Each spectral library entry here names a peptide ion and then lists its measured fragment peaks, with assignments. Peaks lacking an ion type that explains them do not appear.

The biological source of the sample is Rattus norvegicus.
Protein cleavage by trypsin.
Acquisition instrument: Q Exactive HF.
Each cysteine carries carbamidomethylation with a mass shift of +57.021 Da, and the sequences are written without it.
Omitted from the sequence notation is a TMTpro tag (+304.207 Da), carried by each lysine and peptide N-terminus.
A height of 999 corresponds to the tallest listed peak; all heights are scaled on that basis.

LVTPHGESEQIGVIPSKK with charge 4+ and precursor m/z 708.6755
1) 110.071 <82> "imm. H"
2) 418.298 <82> "b1"
3) 451.320 <83> "y1"
4) 517.367 <129> "b2"
5) 600.404 <111> "b3-H2O"
6) 618.414 <394> "b3"
7) 824.531 <86> "a5"
8) 852.526 <205> "b5"
9) 909.546 <121> "b6"
10) 1010.596 <70> "a7"
11) 1038.590 <270> "b7"
12) 1067.707 <999> "y4"
13) 1107.611 <73> "b8-H2O"
14) 1125.622 <139> "b8"
15) 1180.790 <194> "y5"
16) 1236.654 <149> "b9-H2O"
17) 1254.665 <274> "b9"
18) 1279.859 <66> "y6"
19) 1336.881 <476> "y7"
20) 1354.728 <136> "a10"
21) 1382.723 <604> "b10"
22) 1449.965 <173> "y8"
23) 1495.807 <179> "b11"
24) 1552.829 <356> "b12"
25) 1578.023 <64> "y9"
26) 1651.897 <163> "b13"
27) 1764.984 <63> "b14"
28) 2214.271 <75> "y15"
29) 2831.682 <268> "parent"
How sure: 0.99

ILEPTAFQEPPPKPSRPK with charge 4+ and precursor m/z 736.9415
1) 120.081 <144> "imm. F"
2) 258.108 <24> "int. QE"
3) 276.134 <33> "int. FQ"
4) 418.299 <72> "b1"
5) 451.320 <22> "y1"
6) 531.383 <85> "b2"
7) 660.425 <405> "b3"
8) 840.515 <101> "b5-H2O"
9) 858.525 <99> "b5"
10) 888.558 <44> "y5"
11) 901.568 <21> "a6"
12) 911.552 <104> "b6-H2O"
13) 929.562 <189> "b6"
14) 1076.631 <71> "b7"
15) 1333.733 <48> "b9"
16) 1417.914 <142> "y7"
17) 1497.941 <30> "y8-NH3"
18) 1514.966 <415> "y8"
19) 1594.994 <45> "y9-NH3"
20) 1612.019 <999> "y9"
21) 1723.050 <83> "y10-H2O"
22) 1741.060 <85> "y10"
23) 1852.097 <54> "y11-NH3"
24) 1869.120 <51> "y11"
25) 2016.189 <78> "y12"
26) 2087.226 <27> "y13"
27) 2285.327 <38> "y15"
28) 2944.743 <28> "parent"
How sure: 0.99

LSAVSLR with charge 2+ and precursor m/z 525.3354
1) 158.092 <53> "y1-NH3"
2) 175.119 <255> "y1"
3) 271.177 <41> "y2-NH3"
4) 305.215 <53> "tag ion"
5) 358.209 <37> "y3-NH3"
6) 418.299 <55> "b1"
7) 505.331 <41> "b2"
8) 576.368 <142> "b3"
9) 632.373 <69> "y6"
10) 675.436 <103> "b4"
11) 744.457 <85> "b5-H2O"
12) 762.468 <120> "b5"
13) 1049.664 <999> "parent"
How sure: 0.99